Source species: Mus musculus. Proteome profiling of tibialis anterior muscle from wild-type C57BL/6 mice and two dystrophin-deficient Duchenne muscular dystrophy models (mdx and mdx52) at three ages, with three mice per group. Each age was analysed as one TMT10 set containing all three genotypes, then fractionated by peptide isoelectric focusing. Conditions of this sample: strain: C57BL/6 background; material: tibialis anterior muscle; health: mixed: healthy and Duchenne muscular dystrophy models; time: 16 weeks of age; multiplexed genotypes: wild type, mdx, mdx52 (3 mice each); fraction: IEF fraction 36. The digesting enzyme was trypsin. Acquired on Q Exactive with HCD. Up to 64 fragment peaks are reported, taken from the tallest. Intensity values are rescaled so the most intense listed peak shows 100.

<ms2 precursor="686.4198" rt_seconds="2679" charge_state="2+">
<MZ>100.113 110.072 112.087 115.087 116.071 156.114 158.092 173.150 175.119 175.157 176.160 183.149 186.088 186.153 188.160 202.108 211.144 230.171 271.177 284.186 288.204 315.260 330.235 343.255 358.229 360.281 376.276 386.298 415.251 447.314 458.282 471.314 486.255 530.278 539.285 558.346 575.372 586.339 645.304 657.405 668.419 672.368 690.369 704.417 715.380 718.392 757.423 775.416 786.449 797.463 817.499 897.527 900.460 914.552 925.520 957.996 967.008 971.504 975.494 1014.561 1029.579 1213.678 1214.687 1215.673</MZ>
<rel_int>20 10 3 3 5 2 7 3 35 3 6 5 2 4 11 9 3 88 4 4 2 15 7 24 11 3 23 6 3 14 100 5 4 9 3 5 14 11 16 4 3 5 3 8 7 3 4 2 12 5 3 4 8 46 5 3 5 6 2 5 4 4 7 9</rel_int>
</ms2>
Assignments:
ion	m/z
y1	376.276
y2	447.314
y3	575.372
y4	704.417
y5	817.499
y6	914.552
y7	1029.579
b1	343.255
b2	458.282
b4	668.419
b5	797.463
b6	925.520
y3-17	558.346
y6-17	897.527
a1	315.260
int(PL-28)	183.149
int(PL)	211.144
int(PLEQA)	539.285
whole tag	230.171
Top candidate: [TMT6plex]-LDPLEQAK[TMT6plex]
Estimated probability: 99%
Other contenders: none
Mods: a TMT 6/10/11-plex tag on the N-terminus and a TMT 6/10/11-plex tag on K8
Calculated mass: 1370.8175 Da
Precursor mass error: +5.5 ppm
Cleavages seen: 7 of 7
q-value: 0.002
From protein: Nuclear nucleic acid-binding protein C1D (C1d, O35473)
Precursor neutral mass: 1370.825 Da